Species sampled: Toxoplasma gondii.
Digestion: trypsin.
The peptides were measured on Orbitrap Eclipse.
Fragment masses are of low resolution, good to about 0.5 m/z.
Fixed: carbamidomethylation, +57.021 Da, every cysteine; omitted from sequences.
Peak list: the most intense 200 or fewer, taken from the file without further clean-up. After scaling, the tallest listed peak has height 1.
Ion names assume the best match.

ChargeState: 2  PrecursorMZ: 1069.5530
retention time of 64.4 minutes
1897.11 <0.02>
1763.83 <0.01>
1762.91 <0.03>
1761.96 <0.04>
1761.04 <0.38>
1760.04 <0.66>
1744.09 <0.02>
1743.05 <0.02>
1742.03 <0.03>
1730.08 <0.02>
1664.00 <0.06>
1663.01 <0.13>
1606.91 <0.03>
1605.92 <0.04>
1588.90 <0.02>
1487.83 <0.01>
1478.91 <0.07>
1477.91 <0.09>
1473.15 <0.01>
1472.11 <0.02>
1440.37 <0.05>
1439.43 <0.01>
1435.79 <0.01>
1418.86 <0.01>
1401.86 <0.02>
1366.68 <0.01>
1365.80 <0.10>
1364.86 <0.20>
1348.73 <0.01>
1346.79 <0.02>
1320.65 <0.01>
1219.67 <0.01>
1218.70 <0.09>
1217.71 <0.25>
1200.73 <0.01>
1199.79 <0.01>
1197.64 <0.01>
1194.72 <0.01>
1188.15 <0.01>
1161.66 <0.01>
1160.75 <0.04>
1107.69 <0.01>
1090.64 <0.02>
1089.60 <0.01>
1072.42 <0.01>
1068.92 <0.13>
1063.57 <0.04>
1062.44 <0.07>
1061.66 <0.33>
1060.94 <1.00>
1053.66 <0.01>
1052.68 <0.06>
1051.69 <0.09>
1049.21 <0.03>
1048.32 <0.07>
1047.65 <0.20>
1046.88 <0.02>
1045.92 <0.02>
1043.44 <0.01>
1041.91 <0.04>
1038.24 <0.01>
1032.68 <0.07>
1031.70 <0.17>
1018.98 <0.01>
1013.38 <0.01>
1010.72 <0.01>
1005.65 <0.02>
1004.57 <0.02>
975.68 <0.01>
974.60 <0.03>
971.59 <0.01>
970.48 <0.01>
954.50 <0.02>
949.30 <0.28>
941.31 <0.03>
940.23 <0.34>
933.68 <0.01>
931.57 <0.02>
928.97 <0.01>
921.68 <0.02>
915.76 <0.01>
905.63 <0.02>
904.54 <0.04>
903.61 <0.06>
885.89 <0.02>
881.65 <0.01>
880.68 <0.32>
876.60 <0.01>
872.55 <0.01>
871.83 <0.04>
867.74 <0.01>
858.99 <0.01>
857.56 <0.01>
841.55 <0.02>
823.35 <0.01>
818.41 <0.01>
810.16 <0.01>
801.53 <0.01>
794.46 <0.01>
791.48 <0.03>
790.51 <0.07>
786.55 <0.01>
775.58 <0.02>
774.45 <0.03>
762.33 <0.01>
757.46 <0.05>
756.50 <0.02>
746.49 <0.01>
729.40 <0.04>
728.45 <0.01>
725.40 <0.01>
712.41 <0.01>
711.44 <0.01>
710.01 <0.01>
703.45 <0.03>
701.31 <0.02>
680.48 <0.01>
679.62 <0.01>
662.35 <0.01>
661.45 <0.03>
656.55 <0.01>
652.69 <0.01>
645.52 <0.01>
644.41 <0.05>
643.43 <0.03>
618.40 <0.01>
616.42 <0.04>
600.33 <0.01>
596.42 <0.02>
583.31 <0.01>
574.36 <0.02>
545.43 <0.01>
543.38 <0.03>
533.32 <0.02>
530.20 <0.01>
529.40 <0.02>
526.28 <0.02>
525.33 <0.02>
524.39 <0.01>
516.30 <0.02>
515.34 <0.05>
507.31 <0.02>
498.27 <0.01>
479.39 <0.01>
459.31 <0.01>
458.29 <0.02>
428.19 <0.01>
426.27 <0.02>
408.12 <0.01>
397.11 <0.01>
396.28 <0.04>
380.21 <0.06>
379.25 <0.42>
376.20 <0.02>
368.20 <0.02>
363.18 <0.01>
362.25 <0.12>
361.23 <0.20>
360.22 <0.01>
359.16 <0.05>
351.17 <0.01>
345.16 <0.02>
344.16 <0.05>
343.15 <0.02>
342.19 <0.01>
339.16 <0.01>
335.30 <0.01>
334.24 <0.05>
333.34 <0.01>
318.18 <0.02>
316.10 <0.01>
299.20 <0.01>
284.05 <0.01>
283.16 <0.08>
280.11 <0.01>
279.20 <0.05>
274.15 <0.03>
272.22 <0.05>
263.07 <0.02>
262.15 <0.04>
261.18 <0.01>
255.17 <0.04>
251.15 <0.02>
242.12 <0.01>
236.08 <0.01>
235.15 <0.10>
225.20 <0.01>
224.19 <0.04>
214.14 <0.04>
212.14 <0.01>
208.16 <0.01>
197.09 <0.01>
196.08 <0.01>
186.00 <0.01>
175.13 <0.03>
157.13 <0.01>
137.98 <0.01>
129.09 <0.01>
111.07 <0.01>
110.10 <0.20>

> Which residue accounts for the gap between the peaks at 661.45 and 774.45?
The peaks are 113.00 apart, matching leucine or isoleucine (L/I) with residue mass 113.08.

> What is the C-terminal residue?
R, that is, arginine.

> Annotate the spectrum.
175.13 y1 +R | 272.22 y2 +P | 529.40 y5 +AVS | 616.42 y6 +S | 703.45 y7 +S | 790.51 y8 +S | 974.60 y10 +AL | 1031.70 y11 +G | 1160.75 y12 +E | 1217.71 y13 +G | 1364.86 y14 +F | 1477.91 y15 +L | 1605.92 y16 +Q | 1663.01 y17 +G | 1760.04 y18 +P | 880.68 y18++ | 1897.11 y19 +H | 949.30 y19++ | 1005.65 y20++ +I | 379.25 b3 +QIH | 661.45 b6 +PGQ | 774.45 b7 +L | 1742.03 y18-H2O | 940.23 y19-H2O++ | 224.19 b2-H2O | 361.23 b3-H2O | 515.34 b5-H2O | 643.43 b6-H2O | 644.41 b6-NH3 | 757.46 b7-NH3 | 1060.94 p-H2O++ | 110.10 H immonium | 380.21 b3 M+1 | 645.52 b6-NH3 M+1 | 662.35 b6 M+1 | 775.58 b7 M+1 | 791.48 y8 M+1 | 975.68 y10 M+1 | 1032.68 y11 M+1 | 1161.66 y12 M+1 | 1365.80 y14 M+1 | 1478.91 y15 M+1 | 1606.91 y16 M+1 | 1761.04 y18 M+1

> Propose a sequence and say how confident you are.
QIHPGQLFGEGALSSSAVSPR (99%)

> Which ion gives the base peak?
m/z 1060.94 is assigned as p-H2O++, that is, the whole peptide after loss of water.

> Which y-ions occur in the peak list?
y1, y2, y5, y6, y7, y8, y10, y11, y12, y13, y14, y15, y16, y17, y18, y19 and y20.

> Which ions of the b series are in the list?
b3, b6 and b7.